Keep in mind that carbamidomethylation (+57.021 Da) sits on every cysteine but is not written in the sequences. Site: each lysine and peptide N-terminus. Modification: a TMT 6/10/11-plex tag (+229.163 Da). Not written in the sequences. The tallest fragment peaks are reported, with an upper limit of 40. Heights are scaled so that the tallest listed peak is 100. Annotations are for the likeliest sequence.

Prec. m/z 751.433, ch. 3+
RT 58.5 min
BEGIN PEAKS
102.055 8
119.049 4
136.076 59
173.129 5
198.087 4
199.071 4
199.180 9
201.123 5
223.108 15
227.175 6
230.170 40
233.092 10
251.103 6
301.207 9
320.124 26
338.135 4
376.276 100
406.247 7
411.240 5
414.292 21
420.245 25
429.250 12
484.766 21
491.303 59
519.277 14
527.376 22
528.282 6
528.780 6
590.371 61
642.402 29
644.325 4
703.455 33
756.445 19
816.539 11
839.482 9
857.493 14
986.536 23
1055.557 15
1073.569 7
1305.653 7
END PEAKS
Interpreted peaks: y_1 = 376.276, y_3 = 590.371, y_2 = 491.303, imm Y = 136.076, cleaved tag = 230.170, y_4 = 703.455, b_4 = 642.402, int(SYS-H2O) = 320.124, b_7 = 986.536, b_3 = 527.376, b_2 = 414.292, b_5 = 756.445, int(SY-CO) = 223.108, b_8-H2O = 1055.557, b_6 = 857.493, y_5 = 816.539, int(SY-H2O) = 233.092, b_6-H2O = 839.482, int(II-CO) = 199.180, b_1 = 301.207, imm E = 102.055, b_8 = 1073.569, b_10-H2O = 1305.653, int(SY) = 251.103, int(II) = 227.175, int(SL-CO) = 173.129, int(SL) = 201.123, int(SYS) = 338.135
Best match: AIIDNTESYSLLIVDK - 99%
Modified residues: only the fixed ones
Calculated mass: 2251.2717 Da
Share of listed intensity explained: 85%
From protein: Titin (Ttn, A2ASS6)
Residues: 31280-31295
Species: Mus musculus
Observed mass: 2251.277 Da

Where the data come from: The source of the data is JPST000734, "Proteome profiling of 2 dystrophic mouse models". Organism(s): Mus musculus. Sample conditions: strain: C57BL/6 background; material: tibialis anterior muscle; health: mixed: healthy and Duchenne muscular dystrophy models; time: 16 weeks of age; multiplexed genotypes: wild type, mdx, mdx52 (3 mice each); fraction: IEF fraction 19. Cleavage enzyme: trypsin. The instrument was Q Exactive, and the fragmentation method was HCD.